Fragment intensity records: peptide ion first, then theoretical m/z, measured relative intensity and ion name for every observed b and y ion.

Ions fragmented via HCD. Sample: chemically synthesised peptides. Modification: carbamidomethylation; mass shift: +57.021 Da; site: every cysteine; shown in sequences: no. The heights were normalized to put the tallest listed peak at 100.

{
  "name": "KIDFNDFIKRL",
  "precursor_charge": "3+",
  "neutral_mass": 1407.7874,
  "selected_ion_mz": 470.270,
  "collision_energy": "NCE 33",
  "mz_values": [132.102, 208.653, 242.186, 265.195, 288.203, 309.666, 338.729, 357.213, 367.179, 396.242, 416.298, 453.264, 504.282, 526.798, 529.382, 584.311, 618.325, 640.854, 676.450, 733.352, 791.477, 880.420, 905.520],
  "intensity_values": [8, 3, 11, 14, 33, 2, 48, 12, 3, 11, 100, 24, 8, 41, 59, 82, 3, 39, 24, 18, 17, 3, 17],
  "annotation": ["y1", "y3++", "b2", "y4++", "y2", "b5++", "y5++", "b3", "b6++", "y6++", "y3", "y7++", "b4", "y8++", "y4", "y9++", "b5", "y10++", "y5", "b6", "y6", "b7", "y7"]
}

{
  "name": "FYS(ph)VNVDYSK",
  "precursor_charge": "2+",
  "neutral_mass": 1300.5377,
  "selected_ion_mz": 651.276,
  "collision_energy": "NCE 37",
  "mz_values": [147.113, 234.145, 311.139, 397.208, 478.137, 512.235, 611.304, 725.346, 824.415, 991.413],
  "intensity_values": [46, 78, 48, 98, 8, 100, 42, 70, 17, 5],
  "annotation": ["y1", "y2", "b2", "y3", "b3", "y4", "y5", "y6", "y7", "y8"]
}

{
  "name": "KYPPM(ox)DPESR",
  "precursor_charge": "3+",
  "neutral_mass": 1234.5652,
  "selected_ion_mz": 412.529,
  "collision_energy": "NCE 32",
  "mz_values": [175.119, 195.113, 243.639, 244.627, 262.151, 292.166, 302.140, 389.218, 391.194, 424.184, 472.711, 486.271, 488.246, 603.273, 748.333, 750.309],
  "intensity_values": [15, 4, 6, 20, 33, 8, 1, 27, 18, 4, 3, 14, 100, 17, 3, 2],
  "annotation": ["y1", "b3++", "b4++", "y4++", "y2", "b2", "y5++", "b3", "y3", "y7++", "y8++", "b4", "y4", "y5", "b6", "y6"]
}

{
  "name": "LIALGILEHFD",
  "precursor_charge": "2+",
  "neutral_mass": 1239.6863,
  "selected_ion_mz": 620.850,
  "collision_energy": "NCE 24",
  "mz_values": [134.045, 227.175, 281.113, 298.213, 411.297, 418.172, 468.318, 472.248, 480.797, 507.766, 547.215, 554.332, 564.308, 581.402, 660.299, 694.486, 773.383, 823.529, 830.404, 943.488, 960.588, 1014.525, 1127.609],
  "intensity_values": [2, 65, 6, 57, 12, 10, 10, 2, 2, 8, 11, 1, 5, 8, 22, 3, 12, 2, 73, 31, 3, 100, 4],
  "annotation": ["y1", "b2", "y2", "b3", "b4", "y3", "b5", "y8++", "b9++", "y9++", "y4", "b10++", "y10++", "b6", "y5", "b7", "y6", "b8", "y7", "y8", "b9", "y9", "y10"]
}

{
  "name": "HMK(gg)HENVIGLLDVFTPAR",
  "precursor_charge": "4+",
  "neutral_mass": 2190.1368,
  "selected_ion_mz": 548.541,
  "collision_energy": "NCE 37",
  "mz_values": [172.108, 175.119, 222.632, 246.156, 269.107, 324.655, 343.209, 389.177, 444.257, 446.198, 495.732, 511.245, 552.274, 580.785, 591.325, 637.327, 648.303, 685.367, 690.393, 693.869, 751.383, 777.346, 805.420, 891.389, 918.504, 990.457, 1103.542, 1160.563, 1273.647],
  "intensity_values": [11, 26, 3, 6, 9, 3, 69, 4, 63, 37, 55, 4, 25, 77, 100, 45, 5, 2, 18, 6, 16, 4, 18, 5, 2, 14, 7, 5, 2],
  "annotation": ["y3++", "y1", "y4++", "y2", "b2", "b4++", "y3", "b5++", "y4", "b6++", "b7++", "b3", "b8++", "b9++", "y5", "b10++", "b4", "y17+++", "y6", "b11++", "b12++", "b5", "y7", "b6", "y8", "b7", "b8", "b9", "b10"]
}

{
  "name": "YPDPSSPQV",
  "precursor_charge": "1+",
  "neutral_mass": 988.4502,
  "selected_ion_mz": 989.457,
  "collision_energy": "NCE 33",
  "mz_values": [246.145, 261.123, 343.198, 376.150, 430.230, 473.203, 560.235, 614.314, 647.267, 729.341, 826.394, 872.378],
  "intensity_values": [11, 11, 100, 33, 18, 7, 10, 35, 24, 2, 10, 5],
  "annotation": ["y2", "b2", "y3", "b3", "y4", "b4", "b5", "y6", "b6", "y7", "y8", "b8"]
}